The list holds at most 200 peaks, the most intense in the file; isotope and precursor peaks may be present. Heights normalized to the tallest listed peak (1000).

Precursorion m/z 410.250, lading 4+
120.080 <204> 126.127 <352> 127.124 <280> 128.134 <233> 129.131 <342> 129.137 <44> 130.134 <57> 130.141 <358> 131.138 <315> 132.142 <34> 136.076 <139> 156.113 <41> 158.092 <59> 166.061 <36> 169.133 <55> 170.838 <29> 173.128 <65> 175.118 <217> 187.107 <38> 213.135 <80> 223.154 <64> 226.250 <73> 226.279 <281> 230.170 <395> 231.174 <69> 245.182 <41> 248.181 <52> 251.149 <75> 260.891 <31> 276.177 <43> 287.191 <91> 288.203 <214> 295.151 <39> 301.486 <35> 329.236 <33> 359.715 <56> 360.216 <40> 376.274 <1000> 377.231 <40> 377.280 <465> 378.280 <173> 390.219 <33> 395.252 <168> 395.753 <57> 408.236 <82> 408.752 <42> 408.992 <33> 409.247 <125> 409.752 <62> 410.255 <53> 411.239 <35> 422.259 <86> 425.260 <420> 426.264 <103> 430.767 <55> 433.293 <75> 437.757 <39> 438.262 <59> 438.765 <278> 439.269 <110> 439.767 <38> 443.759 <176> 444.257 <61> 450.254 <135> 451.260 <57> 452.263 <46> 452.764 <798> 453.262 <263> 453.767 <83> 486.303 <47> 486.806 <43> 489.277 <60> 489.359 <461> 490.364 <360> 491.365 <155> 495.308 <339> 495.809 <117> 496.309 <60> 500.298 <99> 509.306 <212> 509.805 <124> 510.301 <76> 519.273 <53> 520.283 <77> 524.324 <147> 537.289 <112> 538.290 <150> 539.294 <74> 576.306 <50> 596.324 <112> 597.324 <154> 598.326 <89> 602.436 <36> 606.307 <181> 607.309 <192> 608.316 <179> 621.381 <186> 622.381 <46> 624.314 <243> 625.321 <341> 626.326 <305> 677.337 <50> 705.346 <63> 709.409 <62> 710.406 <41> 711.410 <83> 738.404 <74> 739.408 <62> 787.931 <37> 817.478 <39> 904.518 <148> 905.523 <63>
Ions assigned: 175.118 y1, 288.203 y2, 425.260 y3, 213.135 y3++, 524.324 y4, 621.381 y5, 359.715 b4++, 817.478 b5, 904.518 b6, 452.764 b6++, 509.306 b7++, 158.092 y1-NH3, 408.236 y3-NH3, 443.759 b6-H2O++, 500.298 b7-H2O++, 120.080 immonium F, 230.170 whole tag, 126.127 tag reporter, 127.124 tag reporter, 128.134 tag reporter, 129.131 tag reporter, 129.137 tag reporter, 130.134 tag reporter, 130.141 tag reporter, 131.138 tag reporter, 132.142 tag reporter isotope, 231.174 whole tag isotope, 360.216 b4++ isotope, 426.264 y3 isotope, 444.257 b6-H2O++ isotope, 453.262 b6++ isotope, 453.767 b6++ 2nd isotope, 509.805 b7++ isotope, 622.381 y5 isotope, 905.523 b6 isotope
ID: (+229.16)-RFQGVSLPVHLR (99%)
Molecular formula: C72[13C]4H125N22[15N]O17 | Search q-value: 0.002 | Protein: Large ribosomal subunit protein mL39 (MRPL39, Q9NYK5)

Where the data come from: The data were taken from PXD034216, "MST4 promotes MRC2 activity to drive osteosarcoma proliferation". Derived from Homo sapiens. The sample: strain: SaOS-2; material: osteosarcoma cells; tmt mix: MST4 overexpression and empty vector control, three replicates each. Proteolysis was carried out with trypsin. The spectra come from Orbitrap Fusion, and fragmentation was by HCD.